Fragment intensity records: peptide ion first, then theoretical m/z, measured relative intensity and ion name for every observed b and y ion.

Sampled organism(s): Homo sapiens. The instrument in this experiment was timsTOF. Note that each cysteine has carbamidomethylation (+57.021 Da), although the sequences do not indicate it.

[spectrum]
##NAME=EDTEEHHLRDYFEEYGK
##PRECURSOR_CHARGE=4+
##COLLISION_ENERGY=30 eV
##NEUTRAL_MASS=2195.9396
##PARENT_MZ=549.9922
m/z               RelativeIntensity Annotation
-----------------------------------------------------
625.283           100               y5
496.240           93                y4
603.775           74                y9^2
367.198           71                y3
797.376           52                y12^2
728.846           52                y11^2
861.897           52                y13^2
772.351           51                y6
991.412           38                b8
346.124           36                b3

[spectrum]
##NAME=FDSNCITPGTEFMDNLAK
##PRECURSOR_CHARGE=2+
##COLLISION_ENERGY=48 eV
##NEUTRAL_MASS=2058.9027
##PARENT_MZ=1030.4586
m/z               RelativeIntensity Annotation
-----------------------------------------------------
624.208           100               b5
691.344           63                y6
263.103           58                b2
560.304           54                y5
1222.577          54                y11
838.340           46                b7
737.292           43                b6
838.413           40                y7
464.178           39                b4
350.135           33                b3
1125.525          30                y10
1369.573          30                b12
1323.625          27                y12
1093.462          26                b10
1222.505          22                b11
967.455           21                y8
1596.740          12                y14
445.277           10                y4

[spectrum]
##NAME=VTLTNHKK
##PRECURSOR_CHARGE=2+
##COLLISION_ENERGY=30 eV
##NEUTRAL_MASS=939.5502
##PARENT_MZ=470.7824
m/z               RelativeIntensity Annotation
-----------------------------------------------------
275.208           100               y2
841.489           71                y7
627.357           61                y5
740.441           47                y6
412.267           46                y3

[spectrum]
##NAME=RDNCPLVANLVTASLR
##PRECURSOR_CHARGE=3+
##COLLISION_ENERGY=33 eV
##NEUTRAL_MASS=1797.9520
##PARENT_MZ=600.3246
m/z               RelativeIntensity Annotation
-----------------------------------------------------
646.388           100               y6
547.320           70                y5
546.209           57                b4
378.677           52                b6^2
428.211           48                b7^2
446.272           46                y4
273.608           43                b4^2
322.134           38                b5^2
759.472           36                y7
855.414           31                b7
873.515           30                y8
375.235           30                y3
520.751           28                b9^2
577.293           27                b10^2
926.451           26                b8
1040.494          23                b9
386.178           18                b3
1043.621          18                y10
944.552           17                y9
756.346           14                b6
643.262           11                b5
1153.578          10                b10

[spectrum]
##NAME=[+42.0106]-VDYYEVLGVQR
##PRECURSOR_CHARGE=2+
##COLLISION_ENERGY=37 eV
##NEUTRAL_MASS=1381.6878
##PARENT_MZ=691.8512
m/z               RelativeIntensity Annotation
-----------------------------------------------------
459.267           100               y4
671.420           75                y6
420.177           68                b3
712.282           55                b5
963.526           54                y8
572.352           53                y5
402.246           35                y3
583.240           33                b4
800.462           20                y7

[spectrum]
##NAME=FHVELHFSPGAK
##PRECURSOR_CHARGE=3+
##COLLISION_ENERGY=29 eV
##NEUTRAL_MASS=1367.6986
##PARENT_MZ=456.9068
m/z               RelativeIntensity Annotation
-----------------------------------------------------
606.325           100               y6
382.198           83                b6^2
459.256           56                y5
372.224           53                y4
428.737           48                y8^2
576.285           46                b10^2
493.259           41                y9^2
372.195           35                y7^2
626.330           32                b5
499.248           31                b8^2
763.389           26                b6
285.135           24                b2
611.322           22                y11^2
513.246           20                b4
856.468           19                y8
275.171           11                y3
743.383           5                 y7
985.510           4                 y9